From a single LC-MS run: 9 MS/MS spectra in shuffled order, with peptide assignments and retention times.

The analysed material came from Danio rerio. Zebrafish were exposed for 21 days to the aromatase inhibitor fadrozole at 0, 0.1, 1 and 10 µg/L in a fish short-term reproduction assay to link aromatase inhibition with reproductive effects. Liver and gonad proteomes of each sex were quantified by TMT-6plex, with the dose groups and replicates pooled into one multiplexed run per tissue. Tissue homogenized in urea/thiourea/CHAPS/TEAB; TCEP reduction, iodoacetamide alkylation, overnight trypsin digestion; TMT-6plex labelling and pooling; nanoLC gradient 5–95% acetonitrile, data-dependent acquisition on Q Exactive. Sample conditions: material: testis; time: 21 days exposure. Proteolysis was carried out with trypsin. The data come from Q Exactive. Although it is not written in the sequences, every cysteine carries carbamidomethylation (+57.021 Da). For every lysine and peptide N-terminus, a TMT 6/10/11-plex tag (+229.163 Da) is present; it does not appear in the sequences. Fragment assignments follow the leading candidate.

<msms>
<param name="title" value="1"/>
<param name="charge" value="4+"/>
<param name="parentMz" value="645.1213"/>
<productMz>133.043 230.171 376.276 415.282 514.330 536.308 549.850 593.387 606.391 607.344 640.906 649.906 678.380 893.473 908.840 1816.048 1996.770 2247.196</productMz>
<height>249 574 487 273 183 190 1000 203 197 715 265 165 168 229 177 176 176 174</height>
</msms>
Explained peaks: 376.276 (y1); 536.308 (y2); 607.344 (y3); 678.380 (y4); 893.473 (y6); 415.282 (b3++); 514.330 (b5++); 549.850 (b6++); 606.391 (b7++); 649.906 (b8++); 640.906 (b8-H2O++); 133.043 (imm(C(cam))); 230.171 (intact tag)
Match: KLEPTALSCILNTAACK
Probability: 99%
RT (min): 85.0

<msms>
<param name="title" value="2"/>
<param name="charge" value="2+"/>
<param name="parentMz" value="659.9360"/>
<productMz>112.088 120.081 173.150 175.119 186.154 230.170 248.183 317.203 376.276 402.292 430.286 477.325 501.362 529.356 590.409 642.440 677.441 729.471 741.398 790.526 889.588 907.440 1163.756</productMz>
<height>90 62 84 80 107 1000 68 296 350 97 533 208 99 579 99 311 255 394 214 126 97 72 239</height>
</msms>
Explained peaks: 376.276 (y1); 477.325 (y2); 590.409 (y3); 677.441 (y4); 790.526 (y5); 889.588 (y6); 317.203 (b1); 430.286 (b2); 529.356 (b3); 642.440 (b4); 729.471 (b5); 402.292 (a2); 501.362 (a3); 230.170 (intact tag)
Match: SLVLSITK
Probability: 99%
RT (min): 52.6

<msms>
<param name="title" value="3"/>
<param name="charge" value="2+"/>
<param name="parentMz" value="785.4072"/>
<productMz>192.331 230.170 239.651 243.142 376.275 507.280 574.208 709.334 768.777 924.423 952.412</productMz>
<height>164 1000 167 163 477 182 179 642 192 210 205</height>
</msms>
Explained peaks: 376.275 (y1); 507.280 (b2); 709.334 (b4); 952.412 (b6); 924.423 (a6); 230.170 (intact tag)
Match: NYSDNELEK
Probability: 99%
RT (min): 18.0

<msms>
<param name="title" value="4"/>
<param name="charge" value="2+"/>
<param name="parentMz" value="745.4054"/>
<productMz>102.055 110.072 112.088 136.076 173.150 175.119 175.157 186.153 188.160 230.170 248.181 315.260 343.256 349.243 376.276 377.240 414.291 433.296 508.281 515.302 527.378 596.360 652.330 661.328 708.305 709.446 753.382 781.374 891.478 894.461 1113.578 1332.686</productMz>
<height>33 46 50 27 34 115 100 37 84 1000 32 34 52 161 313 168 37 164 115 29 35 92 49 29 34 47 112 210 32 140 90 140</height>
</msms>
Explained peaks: 376.276 (y1); 433.296 (y2); 596.360 (y3); 709.446 (y4); 1113.578 (y8); 377.240 (b1); 508.281 (b2); 652.330 (b4); 781.374 (b5); 894.461 (b6); 349.243 (a1); 753.382 (a5); 102.055 (imm(E)); 136.076 (imm(Y)); 230.170 (intact tag)
Match: FMGSELYGK
Probability: 99%
RT (min): 49.3

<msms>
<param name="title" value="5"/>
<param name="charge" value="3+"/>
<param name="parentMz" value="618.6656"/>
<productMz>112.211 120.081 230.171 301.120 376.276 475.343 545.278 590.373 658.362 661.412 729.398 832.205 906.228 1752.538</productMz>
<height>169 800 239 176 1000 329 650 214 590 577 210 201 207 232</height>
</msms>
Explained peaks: 376.276 (y1); 475.343 (y2); 590.373 (y3); 661.412 (y4); 545.278 (b3); 658.362 (b4); 729.398 (b5); 120.081 (imm(F)); 230.171 (intact tag)
Match: EADLASFTEADVK
Probability: 99%
RT (min): 51.7

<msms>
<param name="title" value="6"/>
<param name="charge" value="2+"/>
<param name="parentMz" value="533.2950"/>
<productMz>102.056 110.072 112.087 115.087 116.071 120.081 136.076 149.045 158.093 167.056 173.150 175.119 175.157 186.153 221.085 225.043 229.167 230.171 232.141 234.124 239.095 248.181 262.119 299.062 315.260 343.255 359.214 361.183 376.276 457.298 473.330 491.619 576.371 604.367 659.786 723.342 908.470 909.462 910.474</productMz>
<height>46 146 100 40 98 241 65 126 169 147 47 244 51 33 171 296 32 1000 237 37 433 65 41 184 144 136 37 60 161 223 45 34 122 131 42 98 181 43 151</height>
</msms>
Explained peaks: 175.119 (y1); 232.141 (y2); 361.183 (y3); 723.342 (y6); 343.255 (b1); 457.298 (b2); 604.367 (b3); 158.093 (y1-NH3); 315.260 (a1); 576.371 (a3); 102.056 (imm(E)); 112.087 (imm(R-NH3)); 120.081 (imm(F)); 230.171 (intact tag)
Match: INFTEGR
Probability: 99%
RT (min): 23.0

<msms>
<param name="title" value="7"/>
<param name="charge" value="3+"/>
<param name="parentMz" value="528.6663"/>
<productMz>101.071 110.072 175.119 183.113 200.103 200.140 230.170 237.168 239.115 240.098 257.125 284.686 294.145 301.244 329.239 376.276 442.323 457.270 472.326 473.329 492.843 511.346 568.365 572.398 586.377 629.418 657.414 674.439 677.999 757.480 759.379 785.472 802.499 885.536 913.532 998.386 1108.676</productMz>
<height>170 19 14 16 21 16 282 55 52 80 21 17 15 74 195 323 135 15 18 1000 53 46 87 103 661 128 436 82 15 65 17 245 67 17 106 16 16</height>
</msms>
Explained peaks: 376.276 (y1); 473.329 (y2); 237.168 (y2++); 572.398 (y3); 329.239 (b1); 442.323 (b2); 586.377 (b4); 657.414 (b5); 785.472 (b6); 913.532 (b7); 511.346 (b3-H2O); 568.365 (b4-H2O); 301.244 (a1); 629.418 (a5); 757.480 (a6); 885.536 (a7); 200.103 (int(AQ)); 257.125 (int(QQ)); 101.071 (imm(Q)); 230.170 (intact tag)
Match: VLSGAQQVVPK
Probability: 99%
RT (min): 29.0

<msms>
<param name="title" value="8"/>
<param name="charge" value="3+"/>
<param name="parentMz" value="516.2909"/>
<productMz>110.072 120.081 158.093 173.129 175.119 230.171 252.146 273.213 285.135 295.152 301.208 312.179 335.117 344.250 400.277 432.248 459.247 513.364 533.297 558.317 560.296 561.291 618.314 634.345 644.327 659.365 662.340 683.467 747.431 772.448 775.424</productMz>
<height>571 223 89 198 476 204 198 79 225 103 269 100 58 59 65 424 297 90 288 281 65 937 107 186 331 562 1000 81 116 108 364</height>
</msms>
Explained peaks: 175.119 (y1); 312.179 (y2); 459.247 (y3); 558.317 (y4); 659.365 (y5); 772.448 (y6); 301.208 (b1); 432.248 (b2); 561.291 (b3); 662.340 (b4); 775.424 (b5); 158.093 (y1-NH3); 295.152 (y2-NH3); 644.327 (b4-H2O); 273.213 (a1); 533.297 (a3); 634.345 (a4); 747.431 (a5); 285.135 (int(FH)); 110.072 (imm(H)); 120.081 (imm(F)); 230.171 (intact tag)
Match: AMETLITVFHR
Probability: 99%
RT (min): 79.2

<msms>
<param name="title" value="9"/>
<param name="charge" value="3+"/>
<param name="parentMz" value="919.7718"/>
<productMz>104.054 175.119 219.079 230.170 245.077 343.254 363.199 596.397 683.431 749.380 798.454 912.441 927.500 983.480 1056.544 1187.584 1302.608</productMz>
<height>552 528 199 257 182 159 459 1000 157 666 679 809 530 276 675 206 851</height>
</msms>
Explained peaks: 175.119 (y1); 363.199 (y3); 749.380 (y7); 912.441 (y8); 983.480 (y9); 343.254 (b1); 596.397 (b4); 683.431 (b5); 798.454 (b6); 927.500 (b7); 1056.544 (b8); 1187.584 (b9); 1302.608 (b10); 245.077 (int(DE)); 104.054 (imm(M)); 230.170 (intact tag)
Match: LGPVSDEEMDMLDLAYGLTDTSR
Probability: 99%
RT (min): 120.1